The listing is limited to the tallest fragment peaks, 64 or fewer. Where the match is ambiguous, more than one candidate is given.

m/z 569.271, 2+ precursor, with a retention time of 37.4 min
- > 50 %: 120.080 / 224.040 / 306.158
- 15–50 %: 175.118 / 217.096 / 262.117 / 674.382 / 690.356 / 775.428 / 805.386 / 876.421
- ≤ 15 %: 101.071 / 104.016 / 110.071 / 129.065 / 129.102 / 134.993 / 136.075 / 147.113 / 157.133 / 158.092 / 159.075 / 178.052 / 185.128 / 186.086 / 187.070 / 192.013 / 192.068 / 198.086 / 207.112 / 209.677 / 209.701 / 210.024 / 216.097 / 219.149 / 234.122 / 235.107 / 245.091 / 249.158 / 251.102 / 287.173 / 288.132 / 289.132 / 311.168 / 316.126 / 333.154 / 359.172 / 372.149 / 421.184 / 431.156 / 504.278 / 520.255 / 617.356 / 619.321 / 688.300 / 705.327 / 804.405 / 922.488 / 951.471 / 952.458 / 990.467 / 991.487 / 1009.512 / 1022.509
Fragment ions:
- 175.118: y1
- 306.158: y2
- 421.184: y3
- 520.255: y4
- 619.321: y5
- 690.356: y6
- 805.386: y7
- 876.421: y8
- 990.467: y9
- 262.117: b2
- 333.154: b3
- 158.092: y1-NH3
- 289.132: y2-NH3
- 245.091: b2-NH3
- 316.126: b3-NH3
- 431.156: b4-NH3
- 234.122: a2
- 159.075: internal AD-CO
- 186.086: internal NA
- 187.070: internal AD
- 372.149: internal NADA
- 120.080: immonium F
Possible sequences:
1. FNADAVVDMR | secure
Modifications: none | Intensity explained: 52% | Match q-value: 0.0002 | Residues whose order the peaks leave open: none
Further peaks fit a co-eluting peptide: GASFTGLSIER, charge 2, m/z 569.30; its peaks: b2 129.065, b3 216.097, y4 504.278, y5 617.356, y6 674.382, y7 775.428

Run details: Enzyme: trypsin. The experiment used Q Exactive HF as its mass spectrometer.